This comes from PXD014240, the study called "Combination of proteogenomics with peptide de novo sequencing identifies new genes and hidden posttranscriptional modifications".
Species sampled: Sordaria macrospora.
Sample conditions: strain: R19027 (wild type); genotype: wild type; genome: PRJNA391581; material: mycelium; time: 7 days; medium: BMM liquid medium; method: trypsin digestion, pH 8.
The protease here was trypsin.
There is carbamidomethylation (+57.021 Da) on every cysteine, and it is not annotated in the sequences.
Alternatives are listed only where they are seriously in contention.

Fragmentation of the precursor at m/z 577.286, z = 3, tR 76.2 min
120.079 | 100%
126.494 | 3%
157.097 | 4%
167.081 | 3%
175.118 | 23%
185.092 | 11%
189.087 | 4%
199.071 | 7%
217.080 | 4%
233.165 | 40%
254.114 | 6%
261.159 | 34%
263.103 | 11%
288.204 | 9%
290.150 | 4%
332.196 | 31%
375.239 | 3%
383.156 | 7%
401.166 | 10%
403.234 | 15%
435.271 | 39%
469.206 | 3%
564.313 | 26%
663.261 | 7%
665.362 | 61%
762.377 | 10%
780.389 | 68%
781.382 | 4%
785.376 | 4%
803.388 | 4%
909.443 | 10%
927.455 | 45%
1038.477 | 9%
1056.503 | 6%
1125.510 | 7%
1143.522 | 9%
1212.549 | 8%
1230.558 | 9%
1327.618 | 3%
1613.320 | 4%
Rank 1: LFAAPSSEFDTEFLR
Match probability: 99%
Other candidates: none in contention
Formula: C80H116N18O25
Matched intensity: 96%
Protein match: Phenol 2-monooxygenase (SMACR_03046, A0A8S8ZU06)
Protein positions: 402-416
Protein's organism: Sordaria macrospora
Residues whose order the peaks leave open: L1-F2
Identified fragments: Imm-F = 120.079, internal-PS-CO = 157.097, internal-PS-H2O = 167.081, y1 = 175.118, internal-PS = 185.092, internal-SE-CO = 189.087, internal-SE-H2O = 199.071, internal-SE = 217.080, a2 = 233.165, b2 = 261.159, internal-FD = 263.103, y2 = 288.204, internal-FAA = 290.150, b3 = 332.196, a4 = 375.239, internal-PSSE = 401.166, b4 = 403.234, y3 = 435.271, y4 = 564.313, internal-PSSEFD = 663.261, y5 = 665.362, y6-H2O = 762.377, y6 = 780.389, b8-H2O = 785.376, b8 = 803.388, y7-H2O = 909.443, y7 = 927.455, y8-H2O = 1038.477, y8 = 1056.503, y9-H2O = 1125.510, y9 = 1143.522, y10-H2O = 1212.549, y10 = 1230.558, y11 = 1327.618